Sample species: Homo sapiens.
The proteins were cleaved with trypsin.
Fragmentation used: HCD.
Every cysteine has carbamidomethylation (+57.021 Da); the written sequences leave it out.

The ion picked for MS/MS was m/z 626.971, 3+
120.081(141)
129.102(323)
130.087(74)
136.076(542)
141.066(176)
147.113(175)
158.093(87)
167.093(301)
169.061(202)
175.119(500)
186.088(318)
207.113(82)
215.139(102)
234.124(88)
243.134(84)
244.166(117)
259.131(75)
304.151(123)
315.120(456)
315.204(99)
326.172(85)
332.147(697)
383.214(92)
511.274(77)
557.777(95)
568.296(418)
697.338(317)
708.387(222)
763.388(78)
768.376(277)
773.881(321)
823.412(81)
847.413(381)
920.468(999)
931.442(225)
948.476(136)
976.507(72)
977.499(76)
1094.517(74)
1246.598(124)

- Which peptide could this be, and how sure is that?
  1. ANFGSRPFAYAEGQAHR | near certain

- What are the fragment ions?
    175.119 y1 +R
  383.214 y3 +AH
  511.274 y4 +Q
  568.296 y5 +G
  697.338 y6 +E
  768.376 y7 +A
  931.442 y8 +Y
  1246.598 y11 +PFA
  773.881 y14(2+) +GSR
  847.413 y15(2+) +F
  186.088 b2 +AN
  948.476 b9
  169.061 b2-NH3
  1094.517 b10-NH3
  158.093 a2
  120.081 imm. F
  136.076 imm. Y

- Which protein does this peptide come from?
  Probable E3 ubiquitin-protein ligase HECTD4 (HECTD4, Q9Y4D8), residues 2127 to 2143.

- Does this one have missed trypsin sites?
  No missed sites.

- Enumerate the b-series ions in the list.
  b2 and b9.